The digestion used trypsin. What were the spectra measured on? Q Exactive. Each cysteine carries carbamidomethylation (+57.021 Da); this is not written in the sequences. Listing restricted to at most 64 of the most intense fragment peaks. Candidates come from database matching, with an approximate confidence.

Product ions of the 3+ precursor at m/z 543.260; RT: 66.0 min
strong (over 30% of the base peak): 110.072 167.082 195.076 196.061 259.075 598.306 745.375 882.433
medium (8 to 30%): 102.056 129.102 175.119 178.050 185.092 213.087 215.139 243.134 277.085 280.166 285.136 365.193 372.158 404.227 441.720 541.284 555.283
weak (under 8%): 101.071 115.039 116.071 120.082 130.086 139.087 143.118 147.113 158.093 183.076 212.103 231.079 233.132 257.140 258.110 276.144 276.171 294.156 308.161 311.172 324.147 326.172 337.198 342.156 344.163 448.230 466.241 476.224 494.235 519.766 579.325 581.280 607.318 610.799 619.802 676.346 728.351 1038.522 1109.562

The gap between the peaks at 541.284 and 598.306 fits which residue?
The difference is 57.022, which corresponds to glycine (G), residue mass 57.021.

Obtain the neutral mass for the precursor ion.
1626.758 Da, calculated as (m/z − 1.00728) × 3.

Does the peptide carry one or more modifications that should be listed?
Modified: yes (oxidation on M2).

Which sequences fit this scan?
- EM[Oxidation]LEAGVHFGHQTR	confident, 99%

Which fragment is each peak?
101.07 Imm-Q, 102.06 a1, 110.07 Imm-H, 120.08 Imm-F, 158.09 y1-NH3, 175.12 y1, 213.09 b2-CH4SO, 215.14 internal LE-CO, 243.13 internal LE, 257.14 internal HF-CO, 258.11 internal EAG, 259.08 b2-H2O, 277.09 b2, 285.14 internal HF, 294.16 internal GVH, 326.17 b3-CH4SO, 342.16 internal HFG, 365.19 internal AGVH, 372.16 b3-H2O, 404.23 y3, 441.72 y7²⁺, 519.77 y9²⁺, 541.28 y4, 555.28 y10²⁺, 581.28 y5-NH3, 598.31 y5, 610.80 y11-H2O²⁺, 619.80 y11²⁺, 676.35 y12²⁺, 728.35 y6-NH3, 745.38 y6, 882.43 y7, 1038.52 y9, 1109.56 y10

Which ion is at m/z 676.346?
Peak m/z 676.346 -> y12²⁺: the last 12 residues (LEAGVHFGHQTR), charge 2+.

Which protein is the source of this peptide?
Small ribosomal subunit protein uS2 (rpsB, Q7WJ94), residues 6 to 19.

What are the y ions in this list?
y1, y3, y4, y5, y6, y7, y9, y10, y11 and y12.